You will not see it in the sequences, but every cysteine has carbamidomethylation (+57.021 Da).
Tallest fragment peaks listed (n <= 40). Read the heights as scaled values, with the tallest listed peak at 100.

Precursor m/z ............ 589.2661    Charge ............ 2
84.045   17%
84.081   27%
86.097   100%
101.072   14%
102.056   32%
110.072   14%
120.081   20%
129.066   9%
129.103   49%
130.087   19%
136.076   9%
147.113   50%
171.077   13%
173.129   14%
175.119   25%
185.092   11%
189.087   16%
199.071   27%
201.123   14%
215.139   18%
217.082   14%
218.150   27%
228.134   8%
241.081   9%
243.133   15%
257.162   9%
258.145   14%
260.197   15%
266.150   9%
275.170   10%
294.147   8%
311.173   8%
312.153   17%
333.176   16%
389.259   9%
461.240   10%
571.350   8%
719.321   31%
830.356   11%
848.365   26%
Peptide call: ESLEEEQDAK
Assignment confidence: secure
Mods: none | Intensity explained: 71% | Bond coverage: 7 of 9 | Taxon: Caenorhabditis elegans | Order not shown by the fragments: E1-S2
Ion assignments: 147.113 (y1); 218.150 (y2); 333.176 (y3); 461.240 (y4); 719.321 (y6); 848.365 (y7); 217.082 (b2); 129.103 (y1-H2O); 130.087 (y1-NH3); 201.123 (y2-NH3); 830.356 (y7-H2O); 199.071 (b2-H2O); 312.153 (b3-H2O); 102.056 (a1); 189.087 (a2); 215.139 (int LE-CO); 243.133 (int LE); 84.045 (imm. E-H2O); 84.081 (imm. K-NH3); 86.097 (imm. L/I); 101.072 (imm. Q)

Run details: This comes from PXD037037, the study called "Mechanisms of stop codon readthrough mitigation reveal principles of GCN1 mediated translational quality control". Species in the dataset: Caenorhabditis elegans and Homo sapiens. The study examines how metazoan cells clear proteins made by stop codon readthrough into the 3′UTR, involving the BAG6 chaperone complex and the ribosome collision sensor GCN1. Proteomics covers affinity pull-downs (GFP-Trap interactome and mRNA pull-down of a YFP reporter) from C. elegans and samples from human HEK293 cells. The proteins underwent trypsin digestion. Acquired on Q Exactive HF with HCD.